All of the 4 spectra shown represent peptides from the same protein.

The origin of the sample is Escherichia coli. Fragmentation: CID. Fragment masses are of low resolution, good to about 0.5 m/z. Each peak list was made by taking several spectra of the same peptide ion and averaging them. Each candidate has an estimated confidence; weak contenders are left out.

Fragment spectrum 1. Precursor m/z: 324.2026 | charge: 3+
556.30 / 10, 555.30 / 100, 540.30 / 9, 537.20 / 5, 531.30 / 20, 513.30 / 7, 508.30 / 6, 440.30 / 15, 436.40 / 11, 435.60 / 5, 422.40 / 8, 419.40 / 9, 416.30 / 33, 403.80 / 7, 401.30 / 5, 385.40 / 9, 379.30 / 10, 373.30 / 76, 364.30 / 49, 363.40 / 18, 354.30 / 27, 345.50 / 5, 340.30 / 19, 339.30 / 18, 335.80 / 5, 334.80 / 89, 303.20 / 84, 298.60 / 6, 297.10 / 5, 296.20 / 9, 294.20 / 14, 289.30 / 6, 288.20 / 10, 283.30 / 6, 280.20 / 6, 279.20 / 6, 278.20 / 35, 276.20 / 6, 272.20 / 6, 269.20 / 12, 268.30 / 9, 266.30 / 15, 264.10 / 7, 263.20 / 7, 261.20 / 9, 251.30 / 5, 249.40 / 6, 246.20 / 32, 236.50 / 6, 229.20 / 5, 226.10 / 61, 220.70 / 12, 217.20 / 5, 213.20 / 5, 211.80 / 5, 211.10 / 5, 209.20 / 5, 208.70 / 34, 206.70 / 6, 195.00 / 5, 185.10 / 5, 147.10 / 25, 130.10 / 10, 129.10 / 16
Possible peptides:
1. KPITDLGVK, confident
Marked peaks:
y1-H2O 129.10
y1 147.10
y4++ 208.70
b4++ 220.70
b2 226.10
y2-NH3 229.20
y2 246.20
y5++ 266.30
b5-H2O++ 269.20
b5++ 278.20
y3 303.20
b6++ 334.80
b3 339.30
b7-H2O++ 354.30
b7++ 363.40
y7++ 373.30
y4 416.30
b4 440.30
y5 531.30
b5 555.30
b5 13C 556.30

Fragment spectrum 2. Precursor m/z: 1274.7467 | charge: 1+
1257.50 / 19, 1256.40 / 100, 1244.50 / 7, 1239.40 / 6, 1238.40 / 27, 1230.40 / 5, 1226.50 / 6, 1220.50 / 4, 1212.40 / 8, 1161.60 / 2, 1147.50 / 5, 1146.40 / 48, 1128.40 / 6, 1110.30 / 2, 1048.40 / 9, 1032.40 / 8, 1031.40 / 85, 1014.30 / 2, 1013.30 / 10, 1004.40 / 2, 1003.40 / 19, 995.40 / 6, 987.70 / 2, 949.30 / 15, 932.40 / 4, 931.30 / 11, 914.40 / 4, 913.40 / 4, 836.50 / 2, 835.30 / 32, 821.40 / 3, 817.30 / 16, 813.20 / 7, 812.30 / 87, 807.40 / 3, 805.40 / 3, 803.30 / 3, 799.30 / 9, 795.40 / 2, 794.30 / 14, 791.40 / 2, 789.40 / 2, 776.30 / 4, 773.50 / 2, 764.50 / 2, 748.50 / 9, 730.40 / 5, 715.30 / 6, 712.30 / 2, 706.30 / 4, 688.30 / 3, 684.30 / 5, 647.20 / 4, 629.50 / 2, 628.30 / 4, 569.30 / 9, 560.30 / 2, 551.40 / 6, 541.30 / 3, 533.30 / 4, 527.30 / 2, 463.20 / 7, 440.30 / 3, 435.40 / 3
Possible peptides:
1. LLVHPSTSPVPK, confident
Marked peaks:
y8-H2O 794.30
y8-H2O 13C 795.40
y8 812.30
y8 13C 813.20
b8-H2O 817.30
b8 835.30
y9-H2O 931.30
y9-H2O 13C 932.40
y9 949.30
a10 1003.40
b10-H2O 1013.30
b10-H2O 13C 1014.30
b10 1031.40
b10 13C 1032.40
y10 1048.40

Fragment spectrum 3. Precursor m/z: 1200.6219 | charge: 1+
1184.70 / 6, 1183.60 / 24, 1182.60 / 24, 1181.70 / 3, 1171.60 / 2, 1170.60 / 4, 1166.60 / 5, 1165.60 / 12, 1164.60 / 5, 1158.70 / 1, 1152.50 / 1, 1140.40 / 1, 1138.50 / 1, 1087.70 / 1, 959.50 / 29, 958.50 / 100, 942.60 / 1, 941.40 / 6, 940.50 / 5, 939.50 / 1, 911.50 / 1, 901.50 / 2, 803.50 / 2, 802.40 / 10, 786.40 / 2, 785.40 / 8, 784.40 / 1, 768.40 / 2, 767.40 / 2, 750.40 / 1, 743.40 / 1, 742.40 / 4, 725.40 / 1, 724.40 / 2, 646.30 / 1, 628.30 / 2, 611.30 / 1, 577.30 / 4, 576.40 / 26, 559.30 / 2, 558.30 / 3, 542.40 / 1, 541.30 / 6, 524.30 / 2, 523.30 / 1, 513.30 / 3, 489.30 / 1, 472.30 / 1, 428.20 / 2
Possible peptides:
1. IEGVPESNISR, confident
Marked peaks:
y5 576.40
y5 13C 577.30
y7-NH3 785.40
y7-NH3 13C 786.40
y7 802.40
y7 13C 803.50
y8 901.50
y9 958.50
y9 13C 959.50
prec-H2O 1182.60
prec-NH3 1183.60

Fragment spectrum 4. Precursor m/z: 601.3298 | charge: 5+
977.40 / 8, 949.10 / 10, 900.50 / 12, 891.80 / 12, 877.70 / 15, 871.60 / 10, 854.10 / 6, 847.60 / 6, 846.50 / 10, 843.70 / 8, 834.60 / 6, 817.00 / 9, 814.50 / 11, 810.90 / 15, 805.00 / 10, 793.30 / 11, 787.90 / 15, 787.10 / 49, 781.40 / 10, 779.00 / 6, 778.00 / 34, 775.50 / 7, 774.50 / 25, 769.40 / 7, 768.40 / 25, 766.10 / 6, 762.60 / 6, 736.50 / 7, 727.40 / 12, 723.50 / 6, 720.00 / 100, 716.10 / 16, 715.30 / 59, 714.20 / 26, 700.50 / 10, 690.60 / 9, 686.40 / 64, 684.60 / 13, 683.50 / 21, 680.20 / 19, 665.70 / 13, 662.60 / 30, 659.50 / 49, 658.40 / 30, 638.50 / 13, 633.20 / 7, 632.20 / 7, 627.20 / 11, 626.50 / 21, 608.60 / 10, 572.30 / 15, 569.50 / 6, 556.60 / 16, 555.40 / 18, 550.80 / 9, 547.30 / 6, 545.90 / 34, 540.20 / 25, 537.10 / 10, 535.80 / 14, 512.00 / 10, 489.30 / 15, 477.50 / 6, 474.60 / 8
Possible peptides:
1. KLLAEAGYTADKPLTINLLYNTSDLHK, confident
Marked peaks:
y9++ 545.90
b5 555.40
b6 626.50
y11++ 659.50
y17+++ 662.60
b13++ 680.20
b7 683.50
y18+++ 686.40
y6 700.50
y19+++ 720.00
b14++ 736.50
b15-H2O++ 778.00
b15++ 787.10
y7 814.50
b16++ 843.70
b8 846.50
b8 13C 847.60
y15++ 871.60
b17++ 900.50
y8 977.40

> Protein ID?
Periplasmic oligopeptide-binding protein OppA (oppA, P23843).

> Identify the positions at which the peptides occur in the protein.
IEGVPESNISR (57-67), KPITDLGVK (155-163), LLVHPSTSPVPK (184-195), KLLAEAGYTADKPLTINLLYNTSDLHK (372-398).

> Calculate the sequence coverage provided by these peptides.
Sequence coverage is 11% (59 of 543 residues).